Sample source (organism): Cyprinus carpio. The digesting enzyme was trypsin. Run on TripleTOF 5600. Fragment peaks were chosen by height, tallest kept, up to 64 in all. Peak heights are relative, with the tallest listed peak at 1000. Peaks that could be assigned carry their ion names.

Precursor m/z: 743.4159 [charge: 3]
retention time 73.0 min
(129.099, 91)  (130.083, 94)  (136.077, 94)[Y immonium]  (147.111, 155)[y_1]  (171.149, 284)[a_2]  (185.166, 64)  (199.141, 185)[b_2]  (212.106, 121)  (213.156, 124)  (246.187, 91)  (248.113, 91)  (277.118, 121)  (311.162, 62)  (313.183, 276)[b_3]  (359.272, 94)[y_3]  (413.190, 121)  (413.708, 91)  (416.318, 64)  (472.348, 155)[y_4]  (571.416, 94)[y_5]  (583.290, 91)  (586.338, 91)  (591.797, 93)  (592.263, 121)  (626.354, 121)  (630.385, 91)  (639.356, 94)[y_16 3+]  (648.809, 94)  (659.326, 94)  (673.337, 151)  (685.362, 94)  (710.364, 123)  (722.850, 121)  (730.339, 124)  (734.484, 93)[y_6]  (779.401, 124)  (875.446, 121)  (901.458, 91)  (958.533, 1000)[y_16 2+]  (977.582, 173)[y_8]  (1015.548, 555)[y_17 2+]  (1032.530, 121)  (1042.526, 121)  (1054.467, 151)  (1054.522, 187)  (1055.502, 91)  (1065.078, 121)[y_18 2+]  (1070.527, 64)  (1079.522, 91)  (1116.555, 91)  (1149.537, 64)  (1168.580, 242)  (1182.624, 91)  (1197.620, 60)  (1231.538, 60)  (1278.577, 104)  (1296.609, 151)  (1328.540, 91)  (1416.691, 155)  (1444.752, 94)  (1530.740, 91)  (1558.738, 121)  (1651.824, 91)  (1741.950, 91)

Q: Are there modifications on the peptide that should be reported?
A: No.

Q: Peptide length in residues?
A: 19 residues long.

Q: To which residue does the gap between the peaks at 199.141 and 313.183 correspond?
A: The gap comes to 114.042. The residue that fits is asparagine (N), residue mass 114.043.

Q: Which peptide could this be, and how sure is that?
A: VVNPNLDRETIDQYVLLVK - near certain